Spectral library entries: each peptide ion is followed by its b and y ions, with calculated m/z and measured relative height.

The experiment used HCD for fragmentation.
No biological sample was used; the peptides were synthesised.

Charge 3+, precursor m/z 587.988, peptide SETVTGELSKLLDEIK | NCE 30
773.440 100 y14++, 673.382 97 y12++, 217.082 58 b2, 722.917 38 y13++, 622.858 25 y11++,
260.197 18 y2, 318.130 13 b3, 147.113 12 y1, 730.435 11 y6, 945.562 11 y8,
1345.757 9 y12, 389.239 8 y3, 1058.646 7 y9, 617.350 7 y5, 858.529 5 y7,
529.826 5 y9++, 504.266 5 y4, 1244.710 4 y11, 837.962 3 y15++, 594.348 1 y10++,
473.284 1 y8++, 417.198 1 b4, 518.246 1 b5, 516.764 1 b10++, 429.768 1 y7++

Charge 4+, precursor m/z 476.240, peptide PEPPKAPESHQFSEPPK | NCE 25
559.286 100 y15+++, 428.207 41 y11+++, 641.807 38 y11++, 227.103 30 b2, 341.218 28 y3,
521.248 15 b14+++, 310.674 13 b6++, 704.361 11 y6, 553.599 9 b15+++, 677.325 9 y12++,
451.886 9 y12+++, 528.759 8 y9++, 400.200 8 b11+++, 557.293 8 y5, 620.340 7 b6,
602.300 6 y16+++, 526.935 6 y14+++, 147.113 6 y1, 275.155 5 b5++, 535.767 5 b10++,
244.166 5 y2, 549.303 4 b5, 449.223 4 b12+++, 416.714 4 y7++, 781.368 4 b14++,
716.846 4 b13++, 593.280 4 y10++, 423.721 3 b8++, 421.208 3 b4, 324.155 3 b3,
478.233 3 b13+++, 832.420 2 y7, 494.584 2 y13+++, 357.514 2 b10+++

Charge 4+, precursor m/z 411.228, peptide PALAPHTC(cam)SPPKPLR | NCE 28
385.256 100 y3, 468.224 48 b9++, 430.564 46 y11+++, 645.343 23 y11++, 169.097 21 b2,
596.816 20 y10++, 175.119 19 y1, 610.404 19 y5, 193.132 19 y3++, 528.287 19 y9++,
354.232 16 y6++, 454.243 16 y12+++, 398.213 15 y10+++, 707.456 10 y6, 513.351 9 y4,
515.617 9 y14+++, 424.708 8 b8++, 288.203 8 y2, 353.218 8 b4, 680.861 7 y12++,
282.181 7 b3, 294.169 6 b6++, 794.488 5 y7, 450.271 5 b5, 477.763 5 y8++,
344.692 4 b7++, 491.938 4 y13+++, 397.748 3 y7++, 516.750 2 b10++, 305.705 2 y5++,
737.403 2 y13++

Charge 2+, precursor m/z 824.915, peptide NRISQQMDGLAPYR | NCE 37
676.378 100 y6, 973.452 59 b8, 175.119 37 y1, 435.235 25 y3, 1265.594 19 y11,
1214.595 18 b11, 271.151 16 b2, 1030.474 14 b9, 922.445 12 y8, 506.272 11 y4,
1050.504 10 y9, 1143.557 10 b10, 791.405 9 y7, 1378.678 9 y12, 727.385 7 b6,
1178.562 6 y10, 599.326 5 b5, 858.425 4 b7, 619.356 4 y5, 384.235 3 b3,
471.267 3 b4, 338.182 2 y2, 515.740 2 b9++, 1474.711 2 b13, 767.893 1 y13++

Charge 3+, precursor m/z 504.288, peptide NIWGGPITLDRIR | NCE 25
642.365 100 y11++, 549.325 25 y10++, 228.134 8 b2, 520.814 3 y9++, 444.304 2 y3,
414.214 1 b3, 492.303 1 y8++, 698.907 1 y12++, 175.119 1 y1, 288.203 1 y2,
471.235 1 b4, 222.656 1 y3++, 773.463 1 y6, 672.415 1 y5

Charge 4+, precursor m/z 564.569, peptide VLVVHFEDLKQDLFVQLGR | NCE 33
473.283 100 y4, 572.352 69 y5, 719.420 63 y6, 345.224 52 y3, 213.160 40 b2,
232.140 26 y2, 615.660 24 y15+++, 854.457 24 y14++, 947.531 24 y8, 1052.578 20 b9,
1075.589 20 y9, 681.706 19 y17+++, 712.383 18 b12++, 832.504 17 y7, 922.986 14 y15++,
939.493 14 b8, 768.925 12 b13++, 312.228 12 b3, 658.888 11 y11++, 175.119 11 y1,
842.459 9 b14++, 648.683 7 y16+++, 602.346 6 y10++, 824.466 6 b7, 780.923 6 y13++,
286.679 5 y5++, 695.424 4 b6, 548.355 4 b5, 716.401 4 y12++, 972.521 3 y16++,
411.297 3 b4, 1203.684 3 y10, 538.298 3 y9++

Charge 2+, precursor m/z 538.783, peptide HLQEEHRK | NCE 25
826.417 100 y6, 147.113 84 y1, 251.150 77 b2, 470.254 38 y7++, 698.358 35 y5,
465.731 30 b7++, 440.273 24 y3, 939.501 15 y7, 774.353 12 b6, 569.315 11 y4,
508.251 10 b4

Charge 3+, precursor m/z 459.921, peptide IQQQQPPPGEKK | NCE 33
655.377 100 y6, 752.430 93 y7, 558.325 88 y5, 376.719 40 y7++, 242.150 30 b2,
626.326 29 b5, 498.267 26 b4, 370.208 23 b3, 328.192 19 y6++, 275.208 13 y2,
461.272 8 y4, 147.113 7 y1, 279.666 4 y5++, 723.378 3 b6, 632.836 2 y11++,
404.250 2 y3, 1008.547 1 y9, 974.505 1 b9, 568.807 1 y10++

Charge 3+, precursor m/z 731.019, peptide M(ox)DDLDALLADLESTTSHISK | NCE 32
860.447 100 y8, 790.329 72 b7, 989.490 72 y9, 378.097 53 b3, 1288.638 49 y12,
1217.601 43 y11, 263.070 39 b2, 677.245 37 b6, 773.415 34 y7, 234.145 33 y2,
672.367 26 y6, 1102.574 25 y10, 484.288 25 y4, 571.320 22 y5, 1401.722 16 y13,
903.413 15 b8, 606.208 15 b5, 1089.477 15 b10, 701.365 15 y13++, 491.181 13 b4,
147.113 13 y1, 347.229 12 y3, 644.823 11 y12++, 609.304 10 y11++, 850.939 10 y16++,
551.791 9 y10++, 757.907 9 y14++, 793.425 6 y15++, 430.727 5 y8++, 974.450 5 b9,
495.249 5 y9++, 907.481 4 y17++, 964.994 3 y18++, 1514.806 3 y14

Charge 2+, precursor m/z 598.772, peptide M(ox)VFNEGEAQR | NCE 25
950.433 100 y8, 247.111 51 b2, 803.364 47 y7, 560.279 40 y5, 394.180 24 b3,
689.321 20 y6, 374.215 13 y3, 637.265 10 b5, 475.720 6 y8++, 175.119 6 y1,
1049.501 6 y9, 508.222 5 b4, 503.257 5 y4, 303.178 5 y2, 823.329 2 b7,
525.254 1 y9++, 1022.425 1 b9, 402.186 1 y7++, 894.366 1 b8, 694.286 1 b6,
345.164 1 y6++

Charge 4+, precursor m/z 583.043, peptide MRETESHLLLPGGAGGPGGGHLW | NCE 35
549.274 100 b9++, 492.732 99 b8++, 605.816 86 b10++, 362.182 77 y7++, 436.190 75 b7++,
626.305 41 y6, 711.364 31 b13++, 723.357 30 y7, 1210.625 29 b10, 205.097 17 y1,
1097.541 16 b9, 871.373 15 b7, 318.181 10 y2, 734.314 10 b6, 569.283 10 y5,
837.400 8 y9, 984.457 8 b8, 682.853 7 b12++, 647.282 7 b5, 455.240 6 y3,
390.693 6 y8++, 780.379 4 y8, 512.262 4 y4, 1099.559 3 y22++, 654.342 3 b11++,
775.393 2 b15++, 536.272 2 b16+++, 455.571 2 b12+++, 560.270 2 y13++, 803.904 1 b16++,
417.191 1 b3, 518.239 1 b4, 419.204 1 y9++, 404.213 1 b10+++, 436.564 1 b11+++,
733.375 1 y22+++, 746.882 1 b14++, 288.149 1 b2

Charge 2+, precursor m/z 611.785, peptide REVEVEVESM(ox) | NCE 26
970.484 100 b8, 253.085 86 y2, 841.441 61 b7, 166.053 43 y1, 742.373 40 b6,
1057.516 35 b9, 613.330 23 b5, 382.128 17 y3, 481.196 10 y4, 514.262 8 b4,
610.239 6 y5, 421.224 5 b7++, 485.746 4 b8++, 529.262 3 b9++, 385.219 3 b3,
371.690 2 b6++, 709.307 2 y6, 286.151 1 b2, 838.350 1 y7

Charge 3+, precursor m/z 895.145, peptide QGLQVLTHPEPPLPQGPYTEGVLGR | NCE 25
637.330 100 y12++, 894.468 89 y8, 790.925 61 y15++, 1273.654 29 y12, 1410.774 25 b13,
1048.542 21 y10, 1103.584 17 b10, 991.521 15 y9, 705.891 13 b13++, 903.973 12 y17++,
1079.568 11 y20++, 1193.132 11 y22++, 1129.102 7 y21++, 600.822 7 b11++, 1176.601 6 y11,
1023.026 6 y19++, 877.489 6 b8, 846.957 5 b16++, 649.349 5 b12++, 496.264 5 y9++,
299.171 4 b3, 731.405 3 y7, 972.502 2 y18++, 186.087 2 b2, 754.417 2 b14++,
818.446 2 b15++, 630.357 2 y6, 232.140 2 y2, 524.775 2 y10++

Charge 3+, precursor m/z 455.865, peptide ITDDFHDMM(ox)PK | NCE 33
244.166 100 y2, 387.667 64 y6++, 637.268 49 y5, 774.327 38 y6, 147.113 37 y1,
626.752 37 y10++, 461.202 31 y7++, 522.241 27 y4, 576.228 24 y9++, 518.715 19 y8++,
215.139 11 b2, 391.201 11 y3, 921.396 8 y7, 1036.423 5 y8